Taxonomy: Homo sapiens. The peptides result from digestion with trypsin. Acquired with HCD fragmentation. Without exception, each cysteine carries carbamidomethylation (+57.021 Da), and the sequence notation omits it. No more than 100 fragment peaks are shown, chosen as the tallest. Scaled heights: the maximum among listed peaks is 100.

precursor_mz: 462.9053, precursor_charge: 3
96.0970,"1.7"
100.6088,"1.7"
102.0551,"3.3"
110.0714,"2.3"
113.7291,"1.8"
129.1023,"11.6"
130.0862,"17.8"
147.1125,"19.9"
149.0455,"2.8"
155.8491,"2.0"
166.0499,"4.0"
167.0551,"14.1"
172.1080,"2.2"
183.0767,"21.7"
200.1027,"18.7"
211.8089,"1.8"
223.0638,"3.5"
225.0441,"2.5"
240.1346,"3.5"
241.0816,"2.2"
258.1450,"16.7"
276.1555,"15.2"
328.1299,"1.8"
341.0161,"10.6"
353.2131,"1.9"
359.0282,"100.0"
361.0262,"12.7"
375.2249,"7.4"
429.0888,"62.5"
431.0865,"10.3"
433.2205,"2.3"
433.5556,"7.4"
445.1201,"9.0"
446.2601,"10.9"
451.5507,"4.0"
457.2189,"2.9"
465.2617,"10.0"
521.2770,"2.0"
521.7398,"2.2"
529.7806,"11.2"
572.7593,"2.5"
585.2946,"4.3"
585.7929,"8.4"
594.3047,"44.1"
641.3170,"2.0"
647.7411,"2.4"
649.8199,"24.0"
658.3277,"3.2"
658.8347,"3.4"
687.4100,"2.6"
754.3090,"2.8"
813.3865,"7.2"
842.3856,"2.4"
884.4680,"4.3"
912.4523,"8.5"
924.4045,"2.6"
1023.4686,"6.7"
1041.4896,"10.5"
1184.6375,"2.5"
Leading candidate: AQEENRNVAVEK
Confidence in the match: 0.99
Modified residues: none
Chemical formula: C56H95N19O22
Theoretical neutral mass: 1385.6899 Da
Error: +3.0 ppm
Matched intensity: 43%
Backbone bonds with an ion: 8 of 11
Protein match: Stromal interaction molecule 2 (STIM2, Q9P246)
Location: 272-283
Measured neutral mass: 1385.694 Da
Assignments:
102.0551,E immonium
129.1023,y1-H2O
130.0862,y1-NH3
147.1125,y1
172.1080,a2
183.0767,b2-NH3
200.1027,b2
258.1450,y2-H2O
276.1555,y2
375.2249,y3
446.2601,y4
465.2617,y8 2+
529.7806,y9 2+
585.2946,y10-H2O 2+
585.7929,y10-NH3 2+
594.3047,y10 2+
649.8199,y11-NH3 2+
658.3277,y11 2+
658.8347,y11 2+ M+1